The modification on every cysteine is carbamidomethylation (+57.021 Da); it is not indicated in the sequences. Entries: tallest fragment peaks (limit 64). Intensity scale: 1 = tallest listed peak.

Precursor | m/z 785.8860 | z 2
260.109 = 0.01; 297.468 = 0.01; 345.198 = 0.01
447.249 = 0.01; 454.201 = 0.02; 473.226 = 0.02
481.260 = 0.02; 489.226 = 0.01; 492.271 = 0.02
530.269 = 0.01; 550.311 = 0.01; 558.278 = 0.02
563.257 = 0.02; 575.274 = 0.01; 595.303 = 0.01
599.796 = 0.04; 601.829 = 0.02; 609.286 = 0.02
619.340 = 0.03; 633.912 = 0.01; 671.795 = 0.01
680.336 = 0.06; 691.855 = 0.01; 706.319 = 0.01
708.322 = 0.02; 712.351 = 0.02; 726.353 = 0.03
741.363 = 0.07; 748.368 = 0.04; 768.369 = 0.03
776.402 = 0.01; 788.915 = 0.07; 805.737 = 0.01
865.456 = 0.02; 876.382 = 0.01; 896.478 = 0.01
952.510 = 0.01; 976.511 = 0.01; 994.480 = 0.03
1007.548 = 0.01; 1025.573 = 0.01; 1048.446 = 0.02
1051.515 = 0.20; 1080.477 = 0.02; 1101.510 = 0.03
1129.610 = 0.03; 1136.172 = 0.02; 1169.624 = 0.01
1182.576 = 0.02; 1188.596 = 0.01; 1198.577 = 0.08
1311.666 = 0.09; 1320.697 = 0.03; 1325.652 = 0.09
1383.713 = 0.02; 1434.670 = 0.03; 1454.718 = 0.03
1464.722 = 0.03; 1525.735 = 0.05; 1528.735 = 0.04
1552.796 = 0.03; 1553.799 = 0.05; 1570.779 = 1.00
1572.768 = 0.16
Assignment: GMALFGEGKAEFTGR [firm, 99%]
Precursor mass error: -2.2 ppm; Cleavages seen: 7 of 14; Protein: Apolipoprotein B-100 (APOB, P04114); Species: Homo sapiens
Marked peaks:
260.109 = 0.01 (b3); 297.468 = 0.01 (n/a); 345.198 = 0.01 (n/a)
447.249 = 0.01 (n/a); 454.201 = 0.02 (n/a); 473.226 = 0.02 (b10-NH3^2)
481.260 = 0.02 (n/a); 489.226 = 0.01 (n/a); 492.271 = 0.02 (n/a)
530.269 = 0.01 (n/a); 550.311 = 0.01 (n/a); 558.278 = 0.02 (n/a)
563.257 = 0.02 (n/a); 575.274 = 0.01 (n/a); 595.303 = 0.01 (n/a)
599.796 = 0.04 (y11^2); 601.829 = 0.02 (n/a); 609.286 = 0.02 (n/a)
619.340 = 0.03 (n/a); 633.912 = 0.01 (n/a); 671.795 = 0.01 (n/a)
680.336 = 0.06 (y6); 691.855 = 0.01 (y13^2); 706.319 = 0.01 (b7)
708.322 = 0.02 (n/a); 712.351 = 0.02 (n/a); 726.353 = 0.03 (n/a)
741.363 = 0.07 (n/a); 748.368 = 0.04 (y14-H2O^2); 768.369 = 0.03 (n/a)
776.402 = 0.01 (n/a); 788.915 = 0.07 (n/a); 805.737 = 0.01 (n/a)
865.456 = 0.02 (y8); 876.382 = 0.01 (n/a); 896.478 = 0.01 (n/a)
952.510 = 0.01 (n/a); 976.511 = 0.01 (n/a); 994.480 = 0.03 (y9)
1007.548 = 0.01 (n/a); 1025.573 = 0.01 (n/a); 1048.446 = 0.02 (n/a)
1051.515 = 0.20 (y10); 1080.477 = 0.02 (n/a); 1101.510 = 0.03 (n/a)
1129.610 = 0.03 (n/a); 1136.172 = 0.02 (n/a); 1169.624 = 0.01 (n/a)
1182.576 = 0.02 (n/a); 1188.596 = 0.01 (n/a); 1198.577 = 0.08 (y11)
1311.666 = 0.09 (y12); 1320.697 = 0.03 (n/a); 1325.652 = 0.09 (n/a)
1383.713 = 0.02 (n/a); 1434.670 = 0.03 (n/a); 1454.718 = 0.03 (n/a)
1464.722 = 0.03 (n/a); 1525.735 = 0.05 (n/a); 1528.735 = 0.04 (n/a)
1552.796 = 0.03 (n/a); 1553.799 = 0.05 (n/a); 1570.779 = 1.00 (n/a)
1572.768 = 0.16 (n/a)

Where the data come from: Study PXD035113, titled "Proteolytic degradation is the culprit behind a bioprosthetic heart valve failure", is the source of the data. Source organism: Homo sapiens. Protease: trypsin. MS/MS acquired on maXis.